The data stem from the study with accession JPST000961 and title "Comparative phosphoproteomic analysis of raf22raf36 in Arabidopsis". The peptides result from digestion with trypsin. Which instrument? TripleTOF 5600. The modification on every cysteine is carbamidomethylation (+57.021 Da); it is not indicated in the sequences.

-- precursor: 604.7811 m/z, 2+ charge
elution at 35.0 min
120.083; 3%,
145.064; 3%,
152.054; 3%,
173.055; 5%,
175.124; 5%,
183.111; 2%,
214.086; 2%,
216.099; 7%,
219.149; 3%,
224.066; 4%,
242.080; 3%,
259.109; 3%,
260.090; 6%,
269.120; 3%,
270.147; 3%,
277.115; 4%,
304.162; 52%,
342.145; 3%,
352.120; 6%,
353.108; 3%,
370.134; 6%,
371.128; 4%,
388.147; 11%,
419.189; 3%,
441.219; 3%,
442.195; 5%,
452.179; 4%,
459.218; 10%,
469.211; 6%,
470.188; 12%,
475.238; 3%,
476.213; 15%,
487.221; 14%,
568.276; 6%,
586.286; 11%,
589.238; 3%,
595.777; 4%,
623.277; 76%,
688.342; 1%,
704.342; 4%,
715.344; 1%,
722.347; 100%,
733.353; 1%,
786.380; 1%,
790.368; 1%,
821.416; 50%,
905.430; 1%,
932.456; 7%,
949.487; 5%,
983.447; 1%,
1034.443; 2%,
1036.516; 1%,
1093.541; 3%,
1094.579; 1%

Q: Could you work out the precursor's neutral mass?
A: Using (m/z − 1.00728) × 2, the mass is 1207.548 Da.

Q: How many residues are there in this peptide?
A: Peptide length = 11 residues.

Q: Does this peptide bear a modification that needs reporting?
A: Yes, the peptide bears deamidation on N1.

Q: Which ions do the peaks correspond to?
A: y2 +ER = 304.162 | y3 +D = 419.189 | y4 +G = 476.213 | y5 +F = 623.277 | y6 +V = 722.347 | y7 +V = 821.416 | y8 +Q = 949.487 | y8^2 = 475.238 | y9 +S = 1036.516 | y10 +G = 1093.541 | b2 +N(deam)G = 173.055 | b3 +S = 260.090 | b4 +Q = 388.147 | b5 +V = 487.221 | b6 +V = 586.286 | b7 +F = 733.353 | b8 +G = 790.368 | b10 +DE = 1034.443 | y6-H2O = 704.342 | y8-NH3 = 932.456 | b3-H2O = 242.080 | b4-H2O = 370.134 | b5-H2O = 469.211 | b5-NH3 = 470.188 | b6-H2O = 568.276 | b7-H2O = 715.344 | a5 = 459.218 | parent-H2O^2 = 595.777 | internal SQ = 216.099 | F immonium = 120.083

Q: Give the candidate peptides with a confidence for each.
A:
- N(deam)GSQVVFGDER (confident)

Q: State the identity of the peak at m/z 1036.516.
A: The signal at m/z 1036.516 is annotated y9: the last 9 residues (SQVVFGDER), charge 1+.

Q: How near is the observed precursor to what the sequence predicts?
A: +0.6 ppm, based on a calculated m/z of 604.7807.

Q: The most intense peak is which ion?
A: m/z 722.347 corresponds to y6, i.e. the last 6 residues (VFGDER), charge 1+.

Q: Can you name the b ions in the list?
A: b2, b3, b4, b5, b6, b7, b8 and b10.